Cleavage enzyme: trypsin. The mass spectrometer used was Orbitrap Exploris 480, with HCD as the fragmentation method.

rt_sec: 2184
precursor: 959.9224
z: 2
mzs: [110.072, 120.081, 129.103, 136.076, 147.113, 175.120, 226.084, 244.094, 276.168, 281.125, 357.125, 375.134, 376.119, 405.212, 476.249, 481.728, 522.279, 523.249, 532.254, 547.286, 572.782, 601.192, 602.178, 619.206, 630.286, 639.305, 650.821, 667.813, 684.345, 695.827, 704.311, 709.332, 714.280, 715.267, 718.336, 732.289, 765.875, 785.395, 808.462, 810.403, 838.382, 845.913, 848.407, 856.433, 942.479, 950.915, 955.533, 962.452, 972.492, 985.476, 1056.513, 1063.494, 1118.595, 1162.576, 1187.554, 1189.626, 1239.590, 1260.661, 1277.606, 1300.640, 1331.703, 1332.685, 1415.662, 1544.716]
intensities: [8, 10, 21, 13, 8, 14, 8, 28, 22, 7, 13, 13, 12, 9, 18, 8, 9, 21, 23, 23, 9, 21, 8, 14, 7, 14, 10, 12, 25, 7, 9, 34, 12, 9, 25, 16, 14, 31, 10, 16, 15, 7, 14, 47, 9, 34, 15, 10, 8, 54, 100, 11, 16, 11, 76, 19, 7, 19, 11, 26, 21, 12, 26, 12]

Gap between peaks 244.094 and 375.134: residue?
A difference of 131.040 is observed; it matches methionine (M), residue mass 131.040.

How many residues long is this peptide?
Residue count: 17.

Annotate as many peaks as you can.
y1 = 175.120, y2 = 276.168, y3 = 405.212, y4 = 476.249, y5 = 547.286, y6 = 684.345, y7 = 785.395, y8 = 856.433, y9 = 985.476, y10 = 1056.513, y11 = 1187.554, y12 = 1300.640, y12^2 = 650.821, y13 = 1415.662, y14 = 1544.716, y15^2 = 838.382, b2 = 244.094, b3 = 375.134, b5 = 619.206, b6 = 732.289, b2-18 = 226.084, b3-18 = 357.125, b5-18 = 601.192, b5-17 = 602.178, b6-18 = 714.280, b6-17 = 715.267, precursor-18^2 = 950.915, MED internal = 376.119, imm H = 110.072

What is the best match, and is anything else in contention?
1. ENMEDLMAEATHAAETR | 0.99
Further peaks fit a co-eluting peptide: RHDIYYNTVDGTLAAAYFYKDLAAK, charge 3, m/z 960.49; its peaks: y1 = 147.113, b4 = 522.279, y7 = 808.462, b6 = 848.407, y8 = 955.533, b7 = 962.452, y9 = 1118.595, b9 = 1162.576, y10 = 1189.626, b10 = 1277.606, y12 = 1331.703